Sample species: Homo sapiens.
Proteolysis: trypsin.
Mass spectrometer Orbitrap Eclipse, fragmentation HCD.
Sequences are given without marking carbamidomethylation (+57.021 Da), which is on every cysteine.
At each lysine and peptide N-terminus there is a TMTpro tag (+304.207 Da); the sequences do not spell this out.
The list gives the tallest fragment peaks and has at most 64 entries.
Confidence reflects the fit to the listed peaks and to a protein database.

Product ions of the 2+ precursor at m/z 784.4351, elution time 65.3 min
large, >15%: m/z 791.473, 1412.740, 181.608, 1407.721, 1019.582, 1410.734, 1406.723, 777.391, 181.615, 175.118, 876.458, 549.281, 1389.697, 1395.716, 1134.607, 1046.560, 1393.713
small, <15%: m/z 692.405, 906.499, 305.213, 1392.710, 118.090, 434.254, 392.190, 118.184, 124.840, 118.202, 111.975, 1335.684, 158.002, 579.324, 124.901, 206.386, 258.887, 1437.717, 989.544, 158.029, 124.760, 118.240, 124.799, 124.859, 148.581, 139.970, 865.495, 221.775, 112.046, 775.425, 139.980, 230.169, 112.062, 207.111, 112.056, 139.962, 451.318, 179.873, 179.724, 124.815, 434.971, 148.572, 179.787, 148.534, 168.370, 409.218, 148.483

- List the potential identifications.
  EDLDVLGLSFR, 0.99

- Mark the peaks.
  y_1 at 175.118, whole tag at 305.213, y_3-NH3 at 392.190, y_3 at 409.218, b_1 at 434.254, b_2 at 549.281, y_5 at 579.324, y_6 at 692.405, parent-H2O^2 at 775.425, b_4 at 777.391, y_7 at 791.473, b_5 at 876.458, y_8 at 906.499, b_6 at 989.544, y_9 at 1019.582, b_7 at 1046.560, y_10 at 1134.607

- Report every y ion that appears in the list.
  y1, y3, y5, y6, y7, y8, y9 and y10.

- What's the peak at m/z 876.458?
  For m/z 876.458, the assignment is b_5: the first 5 residues (EDLDV), charge 1+.